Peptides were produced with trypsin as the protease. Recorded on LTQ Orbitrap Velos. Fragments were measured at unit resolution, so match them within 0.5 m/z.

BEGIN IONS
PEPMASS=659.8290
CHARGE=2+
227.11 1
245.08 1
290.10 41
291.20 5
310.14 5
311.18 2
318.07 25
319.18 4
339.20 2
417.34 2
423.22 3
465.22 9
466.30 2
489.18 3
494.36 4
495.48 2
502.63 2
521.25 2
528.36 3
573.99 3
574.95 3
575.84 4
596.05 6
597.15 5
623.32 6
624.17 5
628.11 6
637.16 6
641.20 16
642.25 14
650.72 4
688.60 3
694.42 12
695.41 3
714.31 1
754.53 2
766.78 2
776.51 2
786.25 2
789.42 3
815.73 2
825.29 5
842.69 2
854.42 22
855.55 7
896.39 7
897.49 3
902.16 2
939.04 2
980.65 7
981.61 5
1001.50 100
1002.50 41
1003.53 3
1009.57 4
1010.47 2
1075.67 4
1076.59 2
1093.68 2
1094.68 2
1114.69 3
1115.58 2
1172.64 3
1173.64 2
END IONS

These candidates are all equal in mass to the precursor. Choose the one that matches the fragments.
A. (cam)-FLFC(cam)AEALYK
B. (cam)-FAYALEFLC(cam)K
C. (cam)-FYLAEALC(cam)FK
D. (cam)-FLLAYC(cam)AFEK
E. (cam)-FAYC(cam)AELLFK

A
In terms of matched b and y ions, the counts are 14 for A, 3 for B, 3 for C, 9 for D and 2 for E.

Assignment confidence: 0.85
Peaks accounted for:
y2 310.14
y3 423.22
y4 494.36
y5 623.32
y6 694.42
y7 854.42
y8 1001.50
y9 1114.69
b2 318.07
b3 465.22
b6 825.29
b7 896.39
b8 1009.57
b9 1172.64
a2 290.10
b3 iso1 466.30
y6 iso1 695.41
y7 iso1 855.55
b7 iso1 897.49
y8 iso1 1002.50
b8 iso1 1010.47
y9 iso1 1115.58
b9 iso1 1173.64